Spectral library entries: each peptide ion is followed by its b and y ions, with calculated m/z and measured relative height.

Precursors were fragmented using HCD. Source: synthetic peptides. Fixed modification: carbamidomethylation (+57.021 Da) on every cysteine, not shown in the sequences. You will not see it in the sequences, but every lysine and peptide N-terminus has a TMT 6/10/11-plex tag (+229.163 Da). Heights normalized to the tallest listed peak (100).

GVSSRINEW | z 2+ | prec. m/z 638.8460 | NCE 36
mz[205.097] = 42 y1
mz[287.192] = 55 b1
mz[358.716] = 100 b5²⁺
mz[386.260] = 77 b2
mz[472.280] = 48 b7²⁺
mz[473.292] = 84 b3
mz[536.801] = 84 b8²⁺
mz[560.324] = 58 b4
mz[804.400] = 29 y6
mz[829.509] = 16 b6
mz[891.432] = 55 y7
mz[990.500] = 32 y8

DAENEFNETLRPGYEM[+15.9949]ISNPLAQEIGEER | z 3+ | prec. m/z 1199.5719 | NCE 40
mz[175.119] = 79 y1
mz[304.162] = 58 y2
mz[345.197] = 100 b1
mz[416.234] = 37 b2
mz[433.204] = 3 y3
mz[490.226] = 23 y4
mz[545.277] = 56 b3
mz[603.310] = 47 y5
mz[659.320] = 42 b4
mz[732.352] = 12 y6
mz[774.878] = 18 b11²⁺
mz[788.362] = 75 b5
mz[860.411] = 14 y7
mz[931.448] = 27 y8
mz[933.447] = 9 b14²⁺
mz[935.431] = 35 b6
mz[976.457] = 3 y17²⁺
mz[997.968] = 16 b15²⁺
mz[1044.532] = 9 y9
mz[1049.474] = 24 b7
mz[1141.585] = 43 y10
mz[1255.628] = 13 y11
mz[1279.564] = 13 b9
mz[1342.660] = 18 y12
mz[1392.648] = 6 b10
mz[1455.744] = 9 y13

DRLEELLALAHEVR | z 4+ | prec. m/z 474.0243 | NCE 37
mz[175.119] = 36 y1
mz[251.153] = 2 b2²⁺
mz[270.648] = 51 y4²⁺
mz[274.187] = 30 y2
mz[306.167] = 12 y5²⁺
mz[345.197] = 3 b1
mz[362.709] = 3 y6²⁺
mz[372.216] = 4 b4²⁺
mz[398.227] = 2 y7²⁺
mz[403.230] = 35 y3
mz[436.737] = 28 b5²⁺
mz[454.769] = 1 y8²⁺
mz[493.279] = 45 b6²⁺
mz[540.289] = 40 y4
mz[540.637] = 2 b12³⁺
mz[549.821] = 74 b7²⁺
mz[585.340] = 100 b8²⁺
mz[611.326] = 27 y5
mz[641.882] = 25 b9²⁺
mz[677.401] = 11 b10²⁺
mz[724.410] = 5 y6
mz[795.447] = 4 y7
mz[872.468] = 2 b5
mz[985.552] = 3 b6
mz[1098.636] = 2 b7
mz[1169.673] = 5 b8

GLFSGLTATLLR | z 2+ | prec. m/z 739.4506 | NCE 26
mz[175.119] = 99 y1
mz[287.192] = 27 b1
mz[288.203] = 11 y2
mz[400.276] = 80 b2
mz[547.344] = 59 b3
mz[573.372] = 15 y5
mz[634.376] = 32 b4
mz[674.420] = 17 y6
mz[804.482] = 29 b6
mz[844.525] = 29 y8
mz[905.529] = 22 b7
mz[931.557] = 56 y9
mz[976.567] = 23 b8
mz[1077.614] = 27 b9
mz[1078.625] = 100 y10
mz[1190.698] = 30 b10
mz[1191.710] = 29 y11
mz[1303.782] = 69 b11

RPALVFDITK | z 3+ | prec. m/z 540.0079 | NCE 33
mz[239.165] = 1 y2²⁺
mz[277.684] = 2 b3²⁺
mz[295.707] = 1 y3²⁺
mz[334.226] = 5 b4²⁺
mz[376.276] = 15 y1
mz[383.760] = 15 b5²⁺
mz[386.271] = 2 b1
mz[457.295] = 14 b6²⁺
mz[477.323] = 39 y2
mz[514.808] = 100 b7²⁺
mz[571.350] = 13 b8²⁺
mz[590.407] = 32 y3
mz[621.874] = 4 b9²⁺
mz[667.445] = 3 b4
mz[705.434] = 15 y4
mz[766.514] = 5 b5
mz[852.503] = 8 y5
mz[951.571] = 1 y6
mz[1028.609] = 4 b7

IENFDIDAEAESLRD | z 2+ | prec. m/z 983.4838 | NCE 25
mz[290.146] = 3 y2
mz[343.254] = 34 b1
mz[472.297] = 33 b2
mz[490.262] = 28 y4
mz[586.340] = 11 b3
mz[619.305] = 3 y5
mz[690.342] = 38 y6
mz[733.408] = 11 b4
mz[819.384] = 4 y7
mz[848.435] = 69 b5
mz[890.421] = 100 y8
mz[916.965] = 68 b14²⁺
mz[961.519] = 22 b6
mz[1005.448] = 12 y9
mz[1076.546] = 74 b7
mz[1118.532] = 48 y10
mz[1147.583] = 4 b8
mz[1233.559] = 8 y11
mz[1276.626] = 21 b9
mz[1380.628] = 5 y12
mz[1494.671] = 7 y13
mz[1623.713] = 9 y14

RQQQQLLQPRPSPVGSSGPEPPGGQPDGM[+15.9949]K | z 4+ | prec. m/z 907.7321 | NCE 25
mz[376.276] = 2 y1
mz[396.710] = 34 y5²⁺
mz[460.739] = 2 y6²⁺
mz[566.287] = 3 y9²⁺
mz[580.333] = 5 y3
mz[614.813] = 100 y10²⁺
mz[626.870] = 1 b8²⁺
mz[695.360] = 2 y4
mz[725.405] = 3 b18³⁺
mz[727.861] = 3 y12²⁺
mz[756.372] = 2 y13²⁺
mz[792.412] = 30 y5
mz[800.770] = 30 b20³⁺
mz[833.121] = 11 b21³⁺
mz[865.472] = 2 b22³⁺
mz[884.479] = 3 b23³⁺
mz[920.471] = 2 y6
mz[943.550] = 1 b14²⁺
mz[946.172] = 26 b25³⁺
mz[977.492] = 2 y7
mz[978.523] = 1 b26³⁺
mz[1015.576] = 2 b16²⁺
mz[1016.865] = 2 b27³⁺
mz[1034.514] = 2 y8
mz[1059.093] = 3 b17²⁺
mz[1087.603] = 7 b18²⁺
mz[1131.567] = 10 y9
mz[1200.651] = 72 b20²⁺
mz[1228.619] = 7 y10
mz[1249.177] = 1 b21²⁺
mz[1326.214] = 1 b23²⁺
mz[1354.725] = 2 b24²⁺
mz[1418.754] = 9 b25²⁺

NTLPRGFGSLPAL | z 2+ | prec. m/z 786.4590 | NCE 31
mz[132.102] = 1 y1
mz[203.139] = 7 y2
mz[300.192] = 100 y3
mz[344.213] = 17 b1
mz[413.276] = 5 y4
mz[434.764] = 2 b6²⁺
mz[445.261] = 13 b2
mz[508.298] = 3 b7²⁺
mz[536.809] = 3 b8²⁺
mz[558.345] = 27 b3
mz[580.325] = 21 b9²⁺
mz[636.867] = 64 b10²⁺
mz[685.393] = 34 b11²⁺
mz[720.912] = 60 b12²⁺
mz[761.419] = 1 y8
mz[811.499] = 4 b5
mz[917.520] = 1 y9
mz[1014.573] = 15 y10
mz[1015.589] = 6 b7
mz[1127.657] = 6 y11
mz[1159.642] = 5 b9
mz[1228.705] = 11 y12
mz[1272.726] = 31 b10
mz[1440.816] = 1 b12